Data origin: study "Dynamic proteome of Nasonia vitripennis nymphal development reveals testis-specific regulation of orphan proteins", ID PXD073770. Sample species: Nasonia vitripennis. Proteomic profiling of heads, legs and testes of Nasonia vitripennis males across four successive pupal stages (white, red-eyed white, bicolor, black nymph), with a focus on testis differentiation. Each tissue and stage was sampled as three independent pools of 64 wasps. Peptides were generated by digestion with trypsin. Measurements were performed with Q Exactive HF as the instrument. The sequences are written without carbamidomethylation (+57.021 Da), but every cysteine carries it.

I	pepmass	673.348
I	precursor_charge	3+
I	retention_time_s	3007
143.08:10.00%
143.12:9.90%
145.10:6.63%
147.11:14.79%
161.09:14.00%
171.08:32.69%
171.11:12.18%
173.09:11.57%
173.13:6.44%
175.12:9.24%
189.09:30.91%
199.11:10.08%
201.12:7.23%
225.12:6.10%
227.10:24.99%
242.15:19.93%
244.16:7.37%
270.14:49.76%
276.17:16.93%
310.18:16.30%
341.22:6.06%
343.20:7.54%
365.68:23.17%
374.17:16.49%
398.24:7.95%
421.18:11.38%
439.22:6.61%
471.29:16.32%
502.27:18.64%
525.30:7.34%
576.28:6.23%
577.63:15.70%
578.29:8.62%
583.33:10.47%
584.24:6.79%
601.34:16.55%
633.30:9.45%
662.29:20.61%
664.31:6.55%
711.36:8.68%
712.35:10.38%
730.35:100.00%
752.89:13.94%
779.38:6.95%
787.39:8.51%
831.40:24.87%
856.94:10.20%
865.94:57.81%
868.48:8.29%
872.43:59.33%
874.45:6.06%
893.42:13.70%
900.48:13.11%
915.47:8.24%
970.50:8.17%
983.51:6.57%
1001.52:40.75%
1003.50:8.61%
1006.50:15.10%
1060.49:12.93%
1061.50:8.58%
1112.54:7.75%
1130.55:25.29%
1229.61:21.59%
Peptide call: STVPEFKVEGLTPGHEYK
Assignment confidence: firm, 99%
PTMs: none; Matched intensity: 60%; Backbone bonds with an ion: 12 of 17; Residues the ladder does not order: S1-T2, P4-E5, F6-K7, E9-L11
Annotated peaks: 147.11 y(1), 161.09 a(2), 171.08 b(2)-H2O, 173.13 int. TV-CO, 189.09 b(2), 199.11 int. TP, 201.12 int. TV, 227.10 int. PE, 270.14 b(3)-H2O, 276.17 int. FK, 310.18 y(2), 365.68 y(6)²⁺, 374.17 int. PEF, 421.18 int. PGHE, 439.22 y(3), 502.27 int. PEFK, 576.28 y(4), 577.63 y(15)³⁺, 601.34 int. PEFKV, 633.30 y(5), 712.35 y(6)-H2O, 730.35 y(6), 752.89 y(13)²⁺, 831.40 y(7), 856.94 y(15)-H2O²⁺, 865.94 y(15)²⁺, 915.47 y(16)²⁺, 1112.54 y(10)-H2O, 1130.55 y(10), 1229.61 y(11)
Probable second peptide in the scan: AVAVINTNNAFGR (2+), giving 171.11 b(2), 175.12 y(1), 242.15 b(3), 341.22 b(4), 779.38 y(7), 893.42 y(8), 1006.50 y(9)